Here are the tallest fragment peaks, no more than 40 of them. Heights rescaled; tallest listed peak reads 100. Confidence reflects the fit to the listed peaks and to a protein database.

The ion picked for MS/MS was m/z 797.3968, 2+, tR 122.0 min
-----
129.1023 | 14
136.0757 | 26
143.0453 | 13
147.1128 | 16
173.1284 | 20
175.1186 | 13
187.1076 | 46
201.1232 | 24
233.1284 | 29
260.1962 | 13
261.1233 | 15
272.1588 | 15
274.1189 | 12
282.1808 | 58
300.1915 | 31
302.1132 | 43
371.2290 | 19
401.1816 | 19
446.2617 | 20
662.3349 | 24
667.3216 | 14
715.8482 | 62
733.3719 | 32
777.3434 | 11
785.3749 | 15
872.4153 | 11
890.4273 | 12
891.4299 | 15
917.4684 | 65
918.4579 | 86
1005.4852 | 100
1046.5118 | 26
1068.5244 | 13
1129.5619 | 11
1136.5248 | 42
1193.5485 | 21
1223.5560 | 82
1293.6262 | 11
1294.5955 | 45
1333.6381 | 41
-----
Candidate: VSLASMSGQASEGELK
Assignment confidence: secure, 99%
Mods: none; Theoretical neutral mass: 1592.7716 Da; Explained intensity: 55%; Backbone bonds with an ion: 10 of 15; Measured neutral mass: 1592.779 Da; Residues the ladder does not order: V1-S2, G8-A10, S11-E12, G13-E14
Explained peaks:
| m/z | ion |
|---|---|
| 147.1128 | y1 |
| 260.1962 | y2 |
| 446.2617 | y4 |
| 662.3349 | y6 |
| 918.4579 | y9 |
| 1005.4852 | y10 |
| 1136.5248 | y11 |
| 1223.5560 | y12 |
| 1294.5955 | y13 |
| 187.1076 | b2 |
| 300.1915 | b3 |
| 371.2290 | b4 |
| 129.1023 | y1-H2O |
| 282.1808 | b3-H2O |
| 173.1284 | SL-CO internal |
| 201.1232 | SL internal |
| 272.1588 | SLA internal |

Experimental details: Protein digestion was performed with trypsin. Data were collected with HCD fragmentation on Q Exactive.